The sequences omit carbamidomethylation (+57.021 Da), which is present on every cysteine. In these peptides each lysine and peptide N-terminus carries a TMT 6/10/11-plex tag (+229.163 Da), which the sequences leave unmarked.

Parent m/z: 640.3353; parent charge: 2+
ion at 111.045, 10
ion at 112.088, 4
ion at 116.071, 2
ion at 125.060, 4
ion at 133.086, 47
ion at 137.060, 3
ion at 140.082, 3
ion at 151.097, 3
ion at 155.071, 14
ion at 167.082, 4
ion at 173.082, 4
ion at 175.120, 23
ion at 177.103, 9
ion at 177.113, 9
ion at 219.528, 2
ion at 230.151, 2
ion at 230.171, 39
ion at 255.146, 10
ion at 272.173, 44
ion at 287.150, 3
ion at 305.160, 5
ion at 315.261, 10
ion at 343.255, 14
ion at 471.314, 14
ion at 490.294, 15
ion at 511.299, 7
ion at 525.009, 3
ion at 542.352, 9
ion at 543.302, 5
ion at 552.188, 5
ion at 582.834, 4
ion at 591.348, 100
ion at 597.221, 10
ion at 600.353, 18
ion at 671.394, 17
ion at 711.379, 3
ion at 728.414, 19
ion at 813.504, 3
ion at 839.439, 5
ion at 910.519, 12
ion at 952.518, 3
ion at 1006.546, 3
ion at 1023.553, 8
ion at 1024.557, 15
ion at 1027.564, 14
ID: LQAEGLS(ph)PR (99%)
PTMs: phosphorylation on S7
Elemental formula: C49[13C]4H92N14[15N]O19P
Theoretical neutral mass: 1278.6536 Da
Share of listed intensity explained: 58%
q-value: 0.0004
Order not shown by the fragments: L6-S7
Assigned peaks:
* 112.088 = imm R-NH3
* 175.120 = y1
* 230.171 = cleaved tag
* 255.146 = y2-NH3
* 272.173 = y2
* 315.261 = a1
* 343.255 = b1
* 471.314 = b2
* 511.299 = y5-H3PO4
* 542.352 = b3
* 591.348 = p-H3PO4²⁺
* 671.394 = b4
* 728.414 = b5
* 839.439 = y8-H3PO4
* 910.519 = b7-H3PO4

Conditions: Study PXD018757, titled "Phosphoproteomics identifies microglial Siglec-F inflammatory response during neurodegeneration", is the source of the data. The sample was obtained from Mus musculus. Proteins were proteolysed with trypsin. Precursor fragmentation: HCD.